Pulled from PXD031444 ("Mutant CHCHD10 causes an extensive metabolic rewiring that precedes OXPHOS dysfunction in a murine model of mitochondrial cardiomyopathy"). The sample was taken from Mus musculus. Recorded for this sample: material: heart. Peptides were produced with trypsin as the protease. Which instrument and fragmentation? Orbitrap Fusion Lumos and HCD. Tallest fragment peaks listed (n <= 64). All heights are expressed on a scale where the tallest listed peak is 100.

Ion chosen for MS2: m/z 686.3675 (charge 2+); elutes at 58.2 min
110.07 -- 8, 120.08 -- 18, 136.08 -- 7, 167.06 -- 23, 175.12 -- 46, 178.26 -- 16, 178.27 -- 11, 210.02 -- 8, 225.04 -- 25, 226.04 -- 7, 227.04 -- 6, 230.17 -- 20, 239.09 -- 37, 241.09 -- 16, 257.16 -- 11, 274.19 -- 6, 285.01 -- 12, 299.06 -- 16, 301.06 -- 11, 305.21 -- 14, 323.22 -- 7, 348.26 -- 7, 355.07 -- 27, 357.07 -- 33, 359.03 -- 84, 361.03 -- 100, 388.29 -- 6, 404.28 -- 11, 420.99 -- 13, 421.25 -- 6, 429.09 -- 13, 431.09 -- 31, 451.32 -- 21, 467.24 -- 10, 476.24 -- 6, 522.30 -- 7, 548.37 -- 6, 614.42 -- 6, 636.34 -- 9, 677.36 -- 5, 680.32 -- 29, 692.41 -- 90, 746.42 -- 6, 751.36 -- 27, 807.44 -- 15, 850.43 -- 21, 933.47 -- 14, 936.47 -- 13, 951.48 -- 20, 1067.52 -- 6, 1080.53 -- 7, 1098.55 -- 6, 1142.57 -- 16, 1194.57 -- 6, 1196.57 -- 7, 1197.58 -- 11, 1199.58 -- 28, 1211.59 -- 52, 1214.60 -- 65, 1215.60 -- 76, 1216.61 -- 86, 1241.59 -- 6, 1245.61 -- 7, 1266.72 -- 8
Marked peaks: 692.41 y6, 175.12 y1, 680.32 b3, 751.36 b4, 850.43 b5, 951.48 b6, 120.08 immonium F, 807.44 y7, 933.47 b6-H2O, 305.21 whole tag, 936.47 y8, 257.16 y2-NH3, 522.30 y4, 1080.53 b7-H2O, 274.19 y2, 1098.55 b7, 421.25 y3, 677.36 precursor-H2O²⁺
Matches:
1) (tmtpro)-MEDAVTFVR: 99%
Modifications: a TMTpro tag on the N-terminus
Theoretical neutral mass: 1370.7189 Da
Error: +1.1 ppm
Intensity explained: 26%
Backbone bonds with an ion: 8 of 8
Source protein: FAST kinase domain-containing protein 2, mitochondrial (Fastkd2, Q922E6)
Residues: 665-673
Organism: Mus musculus
Observed mass: 1370.720 Da
Order not fixed by the main ion series: none